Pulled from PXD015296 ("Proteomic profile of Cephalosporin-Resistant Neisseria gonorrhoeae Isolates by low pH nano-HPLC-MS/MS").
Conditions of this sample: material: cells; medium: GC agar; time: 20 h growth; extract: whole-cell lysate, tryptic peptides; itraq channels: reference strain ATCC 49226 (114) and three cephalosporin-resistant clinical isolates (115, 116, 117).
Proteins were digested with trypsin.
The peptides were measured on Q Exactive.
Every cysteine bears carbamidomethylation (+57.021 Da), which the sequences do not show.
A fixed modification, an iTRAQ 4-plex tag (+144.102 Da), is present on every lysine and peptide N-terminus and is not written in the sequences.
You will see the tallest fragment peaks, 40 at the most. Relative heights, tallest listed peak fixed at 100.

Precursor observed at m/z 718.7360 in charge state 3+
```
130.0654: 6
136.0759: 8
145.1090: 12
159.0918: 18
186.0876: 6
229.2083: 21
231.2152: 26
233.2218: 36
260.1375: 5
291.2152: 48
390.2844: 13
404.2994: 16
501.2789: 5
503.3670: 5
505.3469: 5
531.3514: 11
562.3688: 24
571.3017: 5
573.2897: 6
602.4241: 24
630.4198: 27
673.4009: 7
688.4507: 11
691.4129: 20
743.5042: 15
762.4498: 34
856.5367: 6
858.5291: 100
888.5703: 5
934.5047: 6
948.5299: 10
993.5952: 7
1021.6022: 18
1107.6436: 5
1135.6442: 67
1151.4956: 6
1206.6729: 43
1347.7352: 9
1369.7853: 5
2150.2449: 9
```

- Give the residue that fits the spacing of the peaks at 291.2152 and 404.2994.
  Gap of 113.0842 observed, consistent with residue mass 113.0841 for leucine or isoleucine (L/I).

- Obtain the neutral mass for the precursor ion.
  Using (m/z − 1.00728) × 3, the mass is 2153.186 Da.

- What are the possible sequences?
  KNVLDYNAWAEGTLK
Estimated probability: 99%
Competing matches: none

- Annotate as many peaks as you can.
  136.08,Imm-Y
145.11,cleaved tag
159.09,Imm-W
186.09,NA internal
291.22,y1
404.30,y2
501.28,y8-H2O++
505.35,y3
531.35,b2
562.37,y4
602.42,a3
630.42,b3
673.40,y5-H2O
691.41,y5
743.50,b4
762.45,y6
858.53,b5
948.53,y7
993.60,a6
1021.60,b6
1107.64,a7
1135.64,b7
1206.67,b8
Further peaks fit a co-eluting peptide: AWNGM(ox)TDNTLSIGQIVK [z=3] - y2 390.28, y3 503.37, b4 573.29, y5 688.45, y7 888.57, b9 1151.50